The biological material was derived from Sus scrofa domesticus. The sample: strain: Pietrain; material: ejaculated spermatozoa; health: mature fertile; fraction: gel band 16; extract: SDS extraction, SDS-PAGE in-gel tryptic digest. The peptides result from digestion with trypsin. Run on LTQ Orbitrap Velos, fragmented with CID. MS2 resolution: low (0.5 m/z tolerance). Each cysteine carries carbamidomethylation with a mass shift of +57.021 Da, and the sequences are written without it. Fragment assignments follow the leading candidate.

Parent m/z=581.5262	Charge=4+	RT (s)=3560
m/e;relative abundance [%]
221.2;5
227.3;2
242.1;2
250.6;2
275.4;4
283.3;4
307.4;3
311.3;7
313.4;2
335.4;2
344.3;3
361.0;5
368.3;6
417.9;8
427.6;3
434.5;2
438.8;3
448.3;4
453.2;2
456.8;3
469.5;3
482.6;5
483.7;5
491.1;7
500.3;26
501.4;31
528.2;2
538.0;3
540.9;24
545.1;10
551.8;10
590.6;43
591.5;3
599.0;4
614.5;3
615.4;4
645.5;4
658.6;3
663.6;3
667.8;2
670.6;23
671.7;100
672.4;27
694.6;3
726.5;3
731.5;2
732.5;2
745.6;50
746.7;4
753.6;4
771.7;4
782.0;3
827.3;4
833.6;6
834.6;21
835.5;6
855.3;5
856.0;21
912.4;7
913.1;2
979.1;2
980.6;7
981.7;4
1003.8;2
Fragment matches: 275.4 -> y3; 500.3 -> y5; 670.6 -> y7; 833.6 -> y8; 980.6 -> y9; 645.5 -> b6; 590.6 -> b11++; 672.4 -> b12++; 745.6 -> b13++; 856.0 -> b15++; 981.7 -> y9 iso1
Interpretation: DSHHPASSFN(deam)VYFYGIPQGAK (prob. 80%)